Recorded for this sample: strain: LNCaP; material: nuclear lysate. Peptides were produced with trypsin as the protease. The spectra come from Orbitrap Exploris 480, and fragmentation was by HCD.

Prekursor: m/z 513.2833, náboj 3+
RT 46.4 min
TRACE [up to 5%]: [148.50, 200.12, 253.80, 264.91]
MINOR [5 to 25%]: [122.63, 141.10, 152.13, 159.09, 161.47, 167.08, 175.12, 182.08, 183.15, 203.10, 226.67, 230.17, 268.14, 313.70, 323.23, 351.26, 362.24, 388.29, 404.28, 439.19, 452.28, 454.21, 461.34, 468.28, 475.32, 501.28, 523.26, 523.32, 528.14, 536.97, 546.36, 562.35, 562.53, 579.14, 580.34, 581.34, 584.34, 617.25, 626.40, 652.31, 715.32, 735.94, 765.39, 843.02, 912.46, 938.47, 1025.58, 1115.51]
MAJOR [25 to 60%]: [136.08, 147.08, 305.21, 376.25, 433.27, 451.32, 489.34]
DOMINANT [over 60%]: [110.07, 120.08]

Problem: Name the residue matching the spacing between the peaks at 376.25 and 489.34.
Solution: It works out to 113.09, which fits leucine or isoleucine (L/I) (residue mass 113.08).

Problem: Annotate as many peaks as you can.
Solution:
| m/z | ion |
|---|---|
| 110.07 | H immonium |
| 120.08 | F immonium |
| 175.12 | y1+ |
| 305.21 | cleaved tag |
| 313.70 | b3++ |
| 376.25 | b1+ |
| 461.34 | a2+ |
| 489.34 | b2+ |
| 523.26 | y5+ |
| 626.40 | b3+ |
| 652.31 | y6+ |
| 765.39 | y7+ |
| 912.46 | y8+ |

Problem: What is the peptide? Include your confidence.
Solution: [+304.2071]-ALHFLESGGFR
Reliability: very high
Not ruled out: none close

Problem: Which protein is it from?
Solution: Pyrroline-5-carboxylate reductase 2 (PYCR2, Q96C36), residues 241 to 251.

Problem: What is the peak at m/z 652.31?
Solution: The signal at m/z 652.31 corresponds to y6+, namely the last 6 residues (ESGGFR), charge 1+.